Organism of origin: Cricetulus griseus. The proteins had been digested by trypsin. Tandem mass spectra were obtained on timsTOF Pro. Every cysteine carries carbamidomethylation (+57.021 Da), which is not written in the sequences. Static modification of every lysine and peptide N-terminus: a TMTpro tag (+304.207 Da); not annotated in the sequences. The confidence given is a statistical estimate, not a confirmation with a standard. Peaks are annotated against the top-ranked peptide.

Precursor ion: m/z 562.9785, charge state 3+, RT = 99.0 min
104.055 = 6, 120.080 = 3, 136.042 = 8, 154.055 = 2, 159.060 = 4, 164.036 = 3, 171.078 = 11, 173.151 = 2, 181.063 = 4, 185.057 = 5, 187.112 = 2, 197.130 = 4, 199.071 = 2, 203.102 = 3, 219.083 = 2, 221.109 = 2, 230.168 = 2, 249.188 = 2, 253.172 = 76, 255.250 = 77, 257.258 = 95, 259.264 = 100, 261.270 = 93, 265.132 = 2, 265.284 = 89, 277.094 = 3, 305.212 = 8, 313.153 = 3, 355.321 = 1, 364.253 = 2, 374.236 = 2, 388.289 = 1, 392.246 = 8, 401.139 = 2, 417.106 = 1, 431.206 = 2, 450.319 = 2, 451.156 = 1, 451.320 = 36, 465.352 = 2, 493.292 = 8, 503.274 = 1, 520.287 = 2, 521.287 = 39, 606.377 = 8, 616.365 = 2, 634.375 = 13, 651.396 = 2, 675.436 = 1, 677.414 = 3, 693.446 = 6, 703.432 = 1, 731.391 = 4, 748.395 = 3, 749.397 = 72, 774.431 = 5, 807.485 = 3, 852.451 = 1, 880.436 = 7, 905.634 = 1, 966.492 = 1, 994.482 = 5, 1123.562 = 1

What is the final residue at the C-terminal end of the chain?
Lysine, written K.

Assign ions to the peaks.
y1+ (451.320), y3+ (693.446), y4+ (807.485), b1+ (392.246), b2+ (521.287), b3+ (634.375), b4+ (749.397), b5+ (880.436), b6+ (994.482), y3-H2O+ (675.436), b2-H2O+ (503.274), b3-H2O+ (616.365), b4-H2O+ (731.391), a1+ (364.253), a2+ (493.292), a3+ (606.377), a6+ (966.492), M immonium (104.055), intact tag (305.212)

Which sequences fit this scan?
SEIDMNEIK
Probability correct: 99%
Runners-up: nothing close

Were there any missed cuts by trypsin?
No.

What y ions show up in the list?
y1, y3 and y4.

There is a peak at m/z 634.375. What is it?
Ion: b3+. m/z: 634.375. Corresponds to the first 3 residues (SEI), charge 1+.